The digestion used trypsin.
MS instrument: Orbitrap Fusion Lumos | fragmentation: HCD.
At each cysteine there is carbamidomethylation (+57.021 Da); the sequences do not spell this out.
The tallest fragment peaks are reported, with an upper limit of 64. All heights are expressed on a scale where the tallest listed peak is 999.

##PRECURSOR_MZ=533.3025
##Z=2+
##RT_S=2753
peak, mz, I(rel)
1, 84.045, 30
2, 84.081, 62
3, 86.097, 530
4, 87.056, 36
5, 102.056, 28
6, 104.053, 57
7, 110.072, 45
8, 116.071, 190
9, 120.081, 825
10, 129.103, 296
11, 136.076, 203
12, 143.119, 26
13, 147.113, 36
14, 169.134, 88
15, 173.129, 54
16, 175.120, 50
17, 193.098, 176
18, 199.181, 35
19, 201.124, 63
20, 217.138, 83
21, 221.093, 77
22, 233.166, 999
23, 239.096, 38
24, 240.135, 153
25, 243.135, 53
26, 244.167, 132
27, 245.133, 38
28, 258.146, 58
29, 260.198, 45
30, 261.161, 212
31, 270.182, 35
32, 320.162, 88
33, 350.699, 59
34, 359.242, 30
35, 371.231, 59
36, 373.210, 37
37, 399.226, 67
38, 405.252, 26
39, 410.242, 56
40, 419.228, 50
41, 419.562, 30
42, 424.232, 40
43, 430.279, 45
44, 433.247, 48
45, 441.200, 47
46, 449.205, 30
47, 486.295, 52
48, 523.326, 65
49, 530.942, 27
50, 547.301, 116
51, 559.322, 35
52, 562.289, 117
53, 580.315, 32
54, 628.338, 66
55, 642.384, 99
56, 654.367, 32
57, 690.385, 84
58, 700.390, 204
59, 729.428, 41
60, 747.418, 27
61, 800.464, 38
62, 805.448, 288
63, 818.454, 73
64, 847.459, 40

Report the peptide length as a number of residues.
Residue count: 9.

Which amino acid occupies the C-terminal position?
Proline, written P.

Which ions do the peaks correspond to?
84.045 → imm. E-H2O
84.081 → imm. K-NH3
86.097 → imm. L/I
102.056 → imm. E
116.071 → y1+
120.081 → imm. F
136.076 → imm. Y
193.098 → int YG-CO
221.093 → int YG
233.166 → a2+
240.135 → int EK-H2O
243.135 → int LE
244.167 → y2+
258.146 → int EK
261.161 → b2+
270.182 → int GVL
320.162 → int YGV
371.231 → int LEK
373.210 → y3+
399.226 → int GVLE
433.247 → int IYGV
486.295 → y4+
580.315 → b5+
642.384 → y6+
805.448 → y7+

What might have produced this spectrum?
- FIYGVLEKP - 99%

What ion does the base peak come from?
What appears at m/z 233.166 is a2+, namely the first 2 residues (FI), charge 1+, minus CO.

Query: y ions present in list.
y1, y2, y3, y4, y6 and y7.

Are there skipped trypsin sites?
Count: 0.

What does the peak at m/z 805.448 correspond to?
m/z: 805.448 | Ion: y7+ | Description: the last 7 residues (YGVLEKP), charge 1+